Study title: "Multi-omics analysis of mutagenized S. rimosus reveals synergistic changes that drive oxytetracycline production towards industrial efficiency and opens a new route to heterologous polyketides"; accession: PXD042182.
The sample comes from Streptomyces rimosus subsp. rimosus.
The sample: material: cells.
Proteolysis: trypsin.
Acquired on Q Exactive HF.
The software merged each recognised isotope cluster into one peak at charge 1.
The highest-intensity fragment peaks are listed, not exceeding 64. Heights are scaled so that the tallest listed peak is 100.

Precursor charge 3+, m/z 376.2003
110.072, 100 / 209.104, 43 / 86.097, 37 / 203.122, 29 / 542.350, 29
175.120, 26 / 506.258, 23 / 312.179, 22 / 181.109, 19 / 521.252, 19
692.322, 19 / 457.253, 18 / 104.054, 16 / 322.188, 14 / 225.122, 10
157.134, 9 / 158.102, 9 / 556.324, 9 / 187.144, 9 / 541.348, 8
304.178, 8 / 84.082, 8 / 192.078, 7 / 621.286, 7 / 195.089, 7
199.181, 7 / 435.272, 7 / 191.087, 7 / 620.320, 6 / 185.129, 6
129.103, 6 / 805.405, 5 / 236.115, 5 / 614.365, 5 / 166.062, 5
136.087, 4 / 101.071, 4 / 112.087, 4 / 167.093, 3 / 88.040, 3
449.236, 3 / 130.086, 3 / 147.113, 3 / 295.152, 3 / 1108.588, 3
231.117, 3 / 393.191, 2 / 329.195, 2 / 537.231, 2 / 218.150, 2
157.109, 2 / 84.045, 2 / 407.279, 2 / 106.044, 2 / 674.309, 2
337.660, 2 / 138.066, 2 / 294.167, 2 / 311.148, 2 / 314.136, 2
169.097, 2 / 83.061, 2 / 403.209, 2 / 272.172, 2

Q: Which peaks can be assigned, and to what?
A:
86.10,imm(L/I)
88.04,imm(D)
110.07,imm(H)
112.09,imm(R-NH3)
157.11,y1-H2O
157.13,internal AL-CO
167.09,internal GH-CO
175.12,y1
181.11,a2
185.13,internal AL
195.09,internal GH
209.10,b2
225.12,y3++
294.17,y2-H2O
295.15,y2-NH3
304.18,b3-H2O
311.15,y5++
312.18,y2
322.19,b3
337.66,y6-H2O++
403.21,y7++
407.28,a4
435.27,b4
449.24,y3
506.26,y4
621.29,y5
674.31,y6-H2O
692.32,y6
805.41,y7

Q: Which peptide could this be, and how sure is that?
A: HALIADGHHR (confident, 99%)

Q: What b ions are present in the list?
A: b2, b3 and b4.

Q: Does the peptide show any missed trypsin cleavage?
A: There are none.